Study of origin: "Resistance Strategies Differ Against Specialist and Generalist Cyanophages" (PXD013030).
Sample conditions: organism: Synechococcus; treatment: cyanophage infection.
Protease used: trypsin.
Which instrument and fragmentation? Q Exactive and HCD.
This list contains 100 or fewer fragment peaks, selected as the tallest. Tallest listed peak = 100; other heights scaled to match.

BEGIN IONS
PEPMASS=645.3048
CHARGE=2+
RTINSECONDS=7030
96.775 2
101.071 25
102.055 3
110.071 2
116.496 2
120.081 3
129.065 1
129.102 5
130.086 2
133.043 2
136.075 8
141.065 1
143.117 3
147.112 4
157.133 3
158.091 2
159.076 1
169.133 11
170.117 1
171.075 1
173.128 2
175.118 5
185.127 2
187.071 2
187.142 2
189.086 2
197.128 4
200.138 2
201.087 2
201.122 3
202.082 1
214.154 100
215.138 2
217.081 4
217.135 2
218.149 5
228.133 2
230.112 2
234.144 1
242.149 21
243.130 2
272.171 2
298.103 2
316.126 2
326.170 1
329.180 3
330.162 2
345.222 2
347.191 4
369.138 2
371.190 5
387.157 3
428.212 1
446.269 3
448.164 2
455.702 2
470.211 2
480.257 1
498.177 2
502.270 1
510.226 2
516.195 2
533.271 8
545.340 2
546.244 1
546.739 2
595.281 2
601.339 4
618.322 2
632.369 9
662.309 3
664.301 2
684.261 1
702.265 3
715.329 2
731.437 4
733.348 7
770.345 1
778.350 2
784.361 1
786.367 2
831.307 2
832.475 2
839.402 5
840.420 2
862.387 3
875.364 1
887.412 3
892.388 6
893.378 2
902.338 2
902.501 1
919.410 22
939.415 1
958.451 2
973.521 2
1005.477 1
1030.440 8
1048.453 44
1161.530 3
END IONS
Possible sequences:
1) (+57.02)-AIEGEAEWEAK: 45%
2) (+57.02)-ALEGEAEWEAK: 45%
3) anything else: 10%
Precursor neutral mass: 1288.595 Da
Labelled peaks (best match): y(1) = 147.112; y(2) = 218.149; y(3) = 347.191; y(4) = 533.271; y(5) = 662.309; y(6) = 733.348; y(7) = 862.387; y(8) = 919.410; y(9) = 1048.453; y(10) = 1161.530; b(1) = 129.065; b(2) = 242.149; b(3) = 371.190; b(4) = 428.212; y(1)-H2O = 129.102; y(1)-NH3 = 130.086; y(2)-H2O = 200.138; y(2)-NH3 = 201.122; y(3)-H2O = 329.180; y(3)-NH3 = 330.162; y(9)-H2O = 1030.440; a(1) = 101.071; a(2) = 214.154; int EG-CO = 159.076; int EG = 187.071; int EA = 201.087; int EW = 316.126; E immonium = 102.055